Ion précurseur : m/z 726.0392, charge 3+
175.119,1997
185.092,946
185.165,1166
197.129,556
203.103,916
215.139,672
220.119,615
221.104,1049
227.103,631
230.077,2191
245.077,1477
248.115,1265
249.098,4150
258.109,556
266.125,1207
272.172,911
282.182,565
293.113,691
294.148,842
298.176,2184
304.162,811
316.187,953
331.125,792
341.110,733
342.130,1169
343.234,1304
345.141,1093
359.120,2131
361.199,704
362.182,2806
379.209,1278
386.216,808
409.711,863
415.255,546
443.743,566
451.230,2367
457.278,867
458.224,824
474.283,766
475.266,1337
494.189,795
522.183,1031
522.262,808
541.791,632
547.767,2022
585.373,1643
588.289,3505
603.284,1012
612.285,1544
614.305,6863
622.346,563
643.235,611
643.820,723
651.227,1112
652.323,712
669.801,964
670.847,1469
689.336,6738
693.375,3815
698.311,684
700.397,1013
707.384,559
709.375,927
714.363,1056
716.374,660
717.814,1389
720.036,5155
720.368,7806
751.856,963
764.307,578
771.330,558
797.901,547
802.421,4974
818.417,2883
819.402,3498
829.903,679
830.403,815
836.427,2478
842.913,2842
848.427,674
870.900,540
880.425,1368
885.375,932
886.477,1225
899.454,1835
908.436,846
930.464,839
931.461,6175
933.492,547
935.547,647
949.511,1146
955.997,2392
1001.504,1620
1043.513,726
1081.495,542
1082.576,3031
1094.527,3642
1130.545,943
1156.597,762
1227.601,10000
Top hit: QHLLSQELPEDWDKNPVK
Estimated confidence: 0.99
Mods: none | Molecular formula: C97H150N26O31 | Monoisotopic mass: 2175.0960 Da | Share of listed intensity explained: 48% | Protein: Protein disulfide-isomerase (Pdi, P54399) | Residues: 353-370 | Observed mass: 2175.096 Da
Ions assigned: 343.23 is y3, 457.28 is y4, 585.37 is y5, 700.40 is y6, 886.48 is y7, 443.74 is y7^2, 1001.50 is y8, 1130.55 is y9, 1227.60 is y10, 614.31 is y10^2, 670.85 is y11^2, 842.91 is y14^2, 899.45 is y15^2, 956.00 is y16^2, 266.13 is b2, 379.21 is b3, 707.38 is b6, 836.43 is b7, 949.51 is b8, 248.12 is b2-18, 249.10 is b2-17, 361.20 is b3-18, 362.18 is b3-17, 474.28 is b4-18, 818.42 is b7-18, 819.40 is b7-17, 409.71 is b7-18^2, 908.44 is b15-18^2, 720.04 is p-18^3, 720.37 is p-17^3, 197.13 is internal PV, 227.10 is internal PE, 245.08 is internal ED, 258.11 is internal QE, 342.13 is internal PED, 345.14 is internal SQE, 458.22 is internal LSQE, 643.24 is internal PEDWD, 771.33 is internal PEDWDK

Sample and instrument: The analysed material came from Drosophila melanogaster. Sample details: strain: S2R+; material: cells; genotype: control knockdown (lacZ dsRNA). The digest was prepared with trypsin. Acquisition details: instrument Q Exactive Plus, fragmentation HCD.